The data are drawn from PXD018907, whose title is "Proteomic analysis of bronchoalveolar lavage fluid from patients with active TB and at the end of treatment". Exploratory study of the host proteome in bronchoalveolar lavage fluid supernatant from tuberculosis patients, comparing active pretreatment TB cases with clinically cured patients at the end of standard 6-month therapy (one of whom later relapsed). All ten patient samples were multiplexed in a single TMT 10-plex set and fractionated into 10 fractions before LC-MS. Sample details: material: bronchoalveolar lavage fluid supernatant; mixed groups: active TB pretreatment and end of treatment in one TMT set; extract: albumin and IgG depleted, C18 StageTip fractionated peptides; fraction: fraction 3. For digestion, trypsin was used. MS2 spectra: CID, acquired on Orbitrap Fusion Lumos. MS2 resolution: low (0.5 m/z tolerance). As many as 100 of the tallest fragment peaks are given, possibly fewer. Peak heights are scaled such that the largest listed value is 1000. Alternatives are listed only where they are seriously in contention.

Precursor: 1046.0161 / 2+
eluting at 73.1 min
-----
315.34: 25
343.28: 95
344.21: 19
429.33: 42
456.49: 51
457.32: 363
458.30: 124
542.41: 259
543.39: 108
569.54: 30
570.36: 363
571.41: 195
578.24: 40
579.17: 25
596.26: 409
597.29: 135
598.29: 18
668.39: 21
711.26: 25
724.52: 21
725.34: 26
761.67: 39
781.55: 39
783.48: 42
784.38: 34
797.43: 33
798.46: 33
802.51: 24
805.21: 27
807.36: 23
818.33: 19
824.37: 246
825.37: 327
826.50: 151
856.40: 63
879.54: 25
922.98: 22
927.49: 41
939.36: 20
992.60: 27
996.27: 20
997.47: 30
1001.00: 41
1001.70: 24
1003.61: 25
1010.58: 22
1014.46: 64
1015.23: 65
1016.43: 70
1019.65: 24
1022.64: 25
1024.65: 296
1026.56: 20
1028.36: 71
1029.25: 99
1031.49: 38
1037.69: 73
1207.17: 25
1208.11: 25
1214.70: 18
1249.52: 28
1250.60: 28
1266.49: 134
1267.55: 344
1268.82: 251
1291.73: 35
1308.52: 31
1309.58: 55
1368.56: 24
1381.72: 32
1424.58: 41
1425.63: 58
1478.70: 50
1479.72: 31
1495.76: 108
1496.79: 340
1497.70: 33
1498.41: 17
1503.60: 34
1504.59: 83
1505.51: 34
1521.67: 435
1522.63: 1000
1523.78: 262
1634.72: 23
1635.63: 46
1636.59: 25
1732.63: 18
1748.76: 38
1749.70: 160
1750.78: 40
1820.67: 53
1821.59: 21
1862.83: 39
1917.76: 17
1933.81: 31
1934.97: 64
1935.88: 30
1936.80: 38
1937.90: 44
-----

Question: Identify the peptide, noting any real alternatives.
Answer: (tmt)-INIPGTPETDIDSSC(cam)SR
Assignment confidence: firm

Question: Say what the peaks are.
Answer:
m/z 1521.67: y_14
m/z 596.26: y_5
m/z 457.32: b_2
m/z 570.36: b_3
m/z 1267.55: b_10
m/z 825.37: b_6
m/z 542.41: a_3
m/z 824.37: y_7
m/z 826.50: b_6 13C
m/z 597.29: y_5 13C
m/z 1266.49: y_11
m/z 458.30: b_2 13C
m/z 1495.76: b_12
m/z 343.28: b_1
m/z 1504.59: y_14-NH3
m/z 1478.70: b_12-NH3
m/z 429.33: a_2
m/z 1424.58: y_13
m/z 578.24: y_5-H2O
m/z 1748.76: y_16
m/z 1505.51: y_14-NH3 13C
m/z 1503.60: y_14-H2O
m/z 797.43: a_6
m/z 1479.72: b_12-NH3 13C
m/z 711.26: y_6
m/z 315.34: a_1
m/z 1634.72: y_15
m/z 724.52: b_5
m/z 939.36: y_8

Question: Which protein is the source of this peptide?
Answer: Adhesion G protein-coupled receptor F5 (ADGRF5, Q8IZF2), residues 410 to 426.